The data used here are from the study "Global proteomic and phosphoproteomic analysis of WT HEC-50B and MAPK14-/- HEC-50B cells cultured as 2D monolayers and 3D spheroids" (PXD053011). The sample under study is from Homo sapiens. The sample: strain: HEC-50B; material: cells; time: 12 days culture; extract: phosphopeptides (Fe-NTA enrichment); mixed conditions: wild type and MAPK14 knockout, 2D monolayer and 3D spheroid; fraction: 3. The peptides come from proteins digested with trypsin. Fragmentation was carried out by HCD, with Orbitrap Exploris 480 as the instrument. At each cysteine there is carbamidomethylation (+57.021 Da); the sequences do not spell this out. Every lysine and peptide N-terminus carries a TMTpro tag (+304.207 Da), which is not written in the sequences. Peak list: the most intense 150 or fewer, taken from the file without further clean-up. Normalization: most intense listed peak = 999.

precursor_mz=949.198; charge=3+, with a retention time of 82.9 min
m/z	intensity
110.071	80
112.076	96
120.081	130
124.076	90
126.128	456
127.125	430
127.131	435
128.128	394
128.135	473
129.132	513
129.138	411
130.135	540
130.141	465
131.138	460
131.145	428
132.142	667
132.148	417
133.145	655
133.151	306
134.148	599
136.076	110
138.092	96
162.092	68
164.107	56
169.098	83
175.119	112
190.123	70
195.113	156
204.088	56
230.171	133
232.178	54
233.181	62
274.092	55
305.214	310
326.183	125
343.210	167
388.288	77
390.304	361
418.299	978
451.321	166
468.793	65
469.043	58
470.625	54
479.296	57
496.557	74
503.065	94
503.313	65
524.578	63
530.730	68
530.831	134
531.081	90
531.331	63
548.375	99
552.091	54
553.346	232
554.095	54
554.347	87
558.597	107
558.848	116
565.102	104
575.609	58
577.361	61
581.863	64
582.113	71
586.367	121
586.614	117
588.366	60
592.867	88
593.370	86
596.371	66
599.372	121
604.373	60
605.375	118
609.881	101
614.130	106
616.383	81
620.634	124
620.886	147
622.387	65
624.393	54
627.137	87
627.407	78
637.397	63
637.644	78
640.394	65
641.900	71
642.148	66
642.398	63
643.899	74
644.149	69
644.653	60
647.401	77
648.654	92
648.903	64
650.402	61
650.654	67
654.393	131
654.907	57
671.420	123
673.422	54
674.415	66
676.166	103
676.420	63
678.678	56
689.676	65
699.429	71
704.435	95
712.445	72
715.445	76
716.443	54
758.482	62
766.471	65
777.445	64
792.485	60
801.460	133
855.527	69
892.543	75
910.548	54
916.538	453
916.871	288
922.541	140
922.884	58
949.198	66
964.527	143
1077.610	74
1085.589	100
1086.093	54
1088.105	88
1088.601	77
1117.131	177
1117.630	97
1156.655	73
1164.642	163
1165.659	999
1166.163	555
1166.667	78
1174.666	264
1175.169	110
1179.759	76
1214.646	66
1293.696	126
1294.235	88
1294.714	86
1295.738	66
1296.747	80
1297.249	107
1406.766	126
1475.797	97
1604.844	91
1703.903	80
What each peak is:
1165.659 → y18-H3PO4^2+
418.299 → b1
132.142 → reporter ion
133.145 → reporter ion
134.148 → reporter ion
1166.163 → y18-H3PO4^2+ iso1
130.135 → reporter ion
129.132 → reporter ion
128.135 → reporter ion
130.141 → reporter ion
131.138 → reporter ion
126.128 → reporter ion
916.538 → precursor-H3PO4^3+
127.131 → reporter ion
127.125 → reporter ion
131.145 → reporter ion
132.148 → reporter ion
129.138 → reporter ion
128.128 → reporter ion
390.304 → a1
305.214 → whole tag
133.151 → reporter ion
916.871 → precursor-H3PO4^3+ iso1
553.346 → y5
1117.131 → y17-H3PO4^2+
343.210 → y3
1164.642 → y10
195.113 → PP internal
964.527 → y8
801.460 → y7
654.393 → y6
120.081 → Imm-F
1293.696 → y11
1406.766 → y12
326.183 → y3-NH3
671.420 → b7-H3PO4^2+
175.119 → y1
136.076 → Imm-Y
1117.630 → y17-H3PO4^2+ iso1
1475.797 → y13-H3PO4
1604.844 → y14-H3PO4
554.347 → y5 iso1
169.098 → PA internal
1703.903 → y15-H3PO4
1166.667 → y18-H3PO4^2+ iso2
892.543 → b11-H3PO4^2+
1077.610 → y9
855.527 → PPKVE internal
949.198 → precursor^3+
1214.646 → y18^2+
792.485 → b9-H3PO4^2+
Ranked matches:
1. LPPKVES(ph)LESLYFTPIPAR 0.99
Molecular formula: C118[13C]14H212N25[15N]4O37P; Explained intensity: 65%; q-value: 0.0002; Source protein: Nuclear mitotic apparatus protein 1 (NUMA1, Q14980); Species: Homo sapiens